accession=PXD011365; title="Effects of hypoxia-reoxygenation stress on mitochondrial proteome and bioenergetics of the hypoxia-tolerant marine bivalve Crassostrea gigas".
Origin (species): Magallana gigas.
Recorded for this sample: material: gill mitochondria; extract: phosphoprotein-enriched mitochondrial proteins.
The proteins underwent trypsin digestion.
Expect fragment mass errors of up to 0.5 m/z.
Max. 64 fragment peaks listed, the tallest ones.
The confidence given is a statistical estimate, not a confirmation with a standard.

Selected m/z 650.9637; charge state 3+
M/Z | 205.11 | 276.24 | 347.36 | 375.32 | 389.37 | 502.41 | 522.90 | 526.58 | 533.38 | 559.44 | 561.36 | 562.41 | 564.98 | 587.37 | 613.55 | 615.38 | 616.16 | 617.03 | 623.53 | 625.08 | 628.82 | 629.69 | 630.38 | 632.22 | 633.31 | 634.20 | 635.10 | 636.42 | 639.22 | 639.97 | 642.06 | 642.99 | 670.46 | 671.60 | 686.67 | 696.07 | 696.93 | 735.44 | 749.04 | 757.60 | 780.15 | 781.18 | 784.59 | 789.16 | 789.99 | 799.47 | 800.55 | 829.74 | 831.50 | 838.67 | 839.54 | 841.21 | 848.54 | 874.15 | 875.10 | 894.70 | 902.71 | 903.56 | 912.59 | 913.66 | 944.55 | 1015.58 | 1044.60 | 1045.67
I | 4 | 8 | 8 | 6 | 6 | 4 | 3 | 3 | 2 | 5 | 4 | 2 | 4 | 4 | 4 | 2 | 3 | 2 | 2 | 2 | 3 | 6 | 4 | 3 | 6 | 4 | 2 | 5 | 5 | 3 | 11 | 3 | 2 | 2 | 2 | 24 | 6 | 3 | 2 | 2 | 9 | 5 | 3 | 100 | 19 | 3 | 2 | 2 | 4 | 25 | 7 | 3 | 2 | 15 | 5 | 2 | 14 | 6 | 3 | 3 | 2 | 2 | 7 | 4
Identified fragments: y5 = 670.46, y6 = 799.47, y8++ = 502.41, y12++ = 696.07, y13++ = 789.16, y14++ = 838.67, y15++ = 874.15, y16++ = 902.71, b2 = 205.11, b3 = 276.24, b4 = 375.32, b5 = 561.36, y13-H2O++ = 780.15, b5 13C = 562.41
Ranked matches:
* FGAVWTGDNM[Oxidation]GEWSHLK (secure, 99%)
Calculated monoisotopic mass: 1949.8730 Da
Bonds covered: 8 of 16
Observed mass: 1949.869 Da
Order not fixed by the main ion series: T6-N9, M10-G11, W13-K17